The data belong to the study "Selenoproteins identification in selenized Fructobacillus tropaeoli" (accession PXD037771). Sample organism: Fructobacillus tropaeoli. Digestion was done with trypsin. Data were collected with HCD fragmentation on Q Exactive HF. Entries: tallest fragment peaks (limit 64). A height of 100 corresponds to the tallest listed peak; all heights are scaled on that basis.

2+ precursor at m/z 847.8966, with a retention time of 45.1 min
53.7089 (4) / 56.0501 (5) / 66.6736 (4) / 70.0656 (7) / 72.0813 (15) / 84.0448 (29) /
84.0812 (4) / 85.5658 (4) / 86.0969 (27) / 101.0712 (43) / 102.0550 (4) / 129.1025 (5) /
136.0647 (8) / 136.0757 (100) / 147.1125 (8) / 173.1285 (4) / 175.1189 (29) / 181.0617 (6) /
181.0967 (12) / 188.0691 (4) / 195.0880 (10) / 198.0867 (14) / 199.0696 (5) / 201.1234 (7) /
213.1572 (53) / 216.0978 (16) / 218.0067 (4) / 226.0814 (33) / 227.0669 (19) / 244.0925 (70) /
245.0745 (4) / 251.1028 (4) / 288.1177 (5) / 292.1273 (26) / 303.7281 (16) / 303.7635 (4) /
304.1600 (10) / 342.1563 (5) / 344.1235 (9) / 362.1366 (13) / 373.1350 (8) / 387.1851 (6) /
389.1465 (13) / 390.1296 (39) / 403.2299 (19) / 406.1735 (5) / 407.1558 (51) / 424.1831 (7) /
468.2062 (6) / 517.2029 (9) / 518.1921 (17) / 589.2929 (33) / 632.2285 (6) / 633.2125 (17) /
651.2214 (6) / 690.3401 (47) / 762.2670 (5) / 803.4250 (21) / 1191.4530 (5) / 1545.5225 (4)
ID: QDYQDEIITGEVER (very high, 99%)
Modifications: none
Matched intensity: 74%
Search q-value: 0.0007
From protein: Transcription termination/antitermination protein NusA (nusA, A0ABM9MMN9)
Protein positions: 133-146
Protein's organism: Fructobacillus tropaeoli
Neutral mass: 1693.779 Da
Peak labels: 136.0757 (immonium Y), 244.0925 (b2), 407.1558 (b3), 690.3401 (y6), 101.0712 (a1), 390.1296 (b3-NH3), 226.0814 (b2-H2O), 589.2929 (y5), 175.1189 (y1), 84.0448 (immonium E-H2O), 86.0969 (immonium L/I), 292.1273 (YQ internal), 803.4250 (y7), 403.2299 (y3), 227.0669 (b2-NH3), 518.1921 (b4-NH3), 633.2125 (b5-NH3), 216.0978 (a2), 72.0813 (immonium V), 389.1465 (b3-H2O), 304.1600 (y2), 517.2029 (b4-H2O), 373.1350 (QDE internal), 632.2285 (b5-H2O), 387.1851 (TGEV internal), 288.1177 (TGE internal), 245.0745 (DE internal), 102.0550 (immonium E)